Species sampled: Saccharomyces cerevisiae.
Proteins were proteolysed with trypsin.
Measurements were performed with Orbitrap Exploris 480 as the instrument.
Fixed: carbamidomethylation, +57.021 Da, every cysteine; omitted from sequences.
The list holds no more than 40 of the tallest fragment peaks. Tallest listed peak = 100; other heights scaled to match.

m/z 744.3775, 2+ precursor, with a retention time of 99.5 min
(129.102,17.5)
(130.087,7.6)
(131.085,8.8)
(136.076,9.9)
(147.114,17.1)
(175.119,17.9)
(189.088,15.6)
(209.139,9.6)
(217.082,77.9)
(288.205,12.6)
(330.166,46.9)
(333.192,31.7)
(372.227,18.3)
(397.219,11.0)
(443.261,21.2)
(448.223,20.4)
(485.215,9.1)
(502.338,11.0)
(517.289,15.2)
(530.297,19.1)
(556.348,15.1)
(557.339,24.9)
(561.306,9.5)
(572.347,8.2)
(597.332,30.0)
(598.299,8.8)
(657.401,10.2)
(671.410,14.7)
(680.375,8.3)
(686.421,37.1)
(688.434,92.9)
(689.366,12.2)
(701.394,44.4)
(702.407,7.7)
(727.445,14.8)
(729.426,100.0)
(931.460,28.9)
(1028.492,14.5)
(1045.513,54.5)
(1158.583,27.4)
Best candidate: SELLNNQQLDWK
Match probability: 0.99
Elemental formula: C65H102N18O22; Theoretical neutral mass: 1486.7416 Da; Precursor error: -0.8 ppm; Backbone bonds with an ion: 9 of 11; Species: Saccharomyces cerevisiae; Observed mass: 1486.740 Da; Order not fixed by the main ion series: S1-E2, N6-Q7
Fragment annotation:
147.114: y1+ +K
333.192: y2+ +W
448.223: y3+ +D
561.306: y4+ +L
689.366: y5+ +Q
931.460: y7+ +NQ
1045.513: y8+ +N
1158.583: y9+ +L
217.082: b2+ +SE
330.166: b3+ +L
129.102: y1-H2O+
130.087: y1-NH3+
1028.492: y8-NH3+
189.088: a2+
485.215: internal NNQQ